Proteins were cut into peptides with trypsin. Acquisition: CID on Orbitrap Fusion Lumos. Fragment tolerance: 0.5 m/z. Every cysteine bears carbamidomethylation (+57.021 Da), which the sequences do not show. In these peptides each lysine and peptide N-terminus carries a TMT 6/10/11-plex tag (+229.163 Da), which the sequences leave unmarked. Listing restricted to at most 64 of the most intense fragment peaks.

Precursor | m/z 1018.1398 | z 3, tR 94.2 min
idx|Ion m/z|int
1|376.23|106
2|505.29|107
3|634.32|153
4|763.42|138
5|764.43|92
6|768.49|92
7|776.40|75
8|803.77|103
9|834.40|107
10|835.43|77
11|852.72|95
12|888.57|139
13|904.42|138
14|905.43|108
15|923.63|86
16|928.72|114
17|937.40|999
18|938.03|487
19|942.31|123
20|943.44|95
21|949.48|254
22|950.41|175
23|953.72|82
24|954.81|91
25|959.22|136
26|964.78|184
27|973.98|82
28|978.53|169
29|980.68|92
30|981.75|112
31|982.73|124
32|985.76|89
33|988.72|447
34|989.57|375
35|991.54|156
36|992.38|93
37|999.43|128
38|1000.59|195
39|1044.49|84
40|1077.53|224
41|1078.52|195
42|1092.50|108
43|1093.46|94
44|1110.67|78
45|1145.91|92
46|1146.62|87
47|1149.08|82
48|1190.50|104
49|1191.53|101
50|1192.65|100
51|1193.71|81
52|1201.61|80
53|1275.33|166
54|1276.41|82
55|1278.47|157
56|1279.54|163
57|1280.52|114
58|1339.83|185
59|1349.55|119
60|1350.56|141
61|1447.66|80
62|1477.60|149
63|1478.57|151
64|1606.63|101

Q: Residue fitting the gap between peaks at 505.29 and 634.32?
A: For a gap of 129.03, the match is glutamate (E), with residue mass 129.04.

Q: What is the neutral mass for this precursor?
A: Applying (m/z − 1.00728) × 3 yields 3051.398 Da.

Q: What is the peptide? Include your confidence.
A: CEQEQSTGEAQGAEQLQDAEEEK (99%)

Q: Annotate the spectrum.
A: y1 (376.23), y2 (505.29), y3 (634.32), y4 (763.42), y5 (834.40), y6 (949.48), y7 (1077.53), y8 (1190.50), y10 (1447.66), y13++ (852.72), b4 (776.40), b5 (904.42), b6 (991.54), b7 (1092.50), b9 (1278.47), b10 (1349.55), b11 (1477.60), b16++ (988.72), y6 isotope (950.41), b6 isotope (992.38), b7 isotope (1093.46), b11 isotope (1478.57)

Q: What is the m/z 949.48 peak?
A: At m/z 949.48 the ion is y6, which denotes the last 6 residues (DAEEEK), charge 1+.

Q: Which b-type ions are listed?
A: b4, b5, b6, b7, b9, b10, b11 and b16.

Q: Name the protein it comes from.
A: Thioredoxin-related transmembrane protein 4 (Tmx4, Q8C0L0), residues 222 to 244.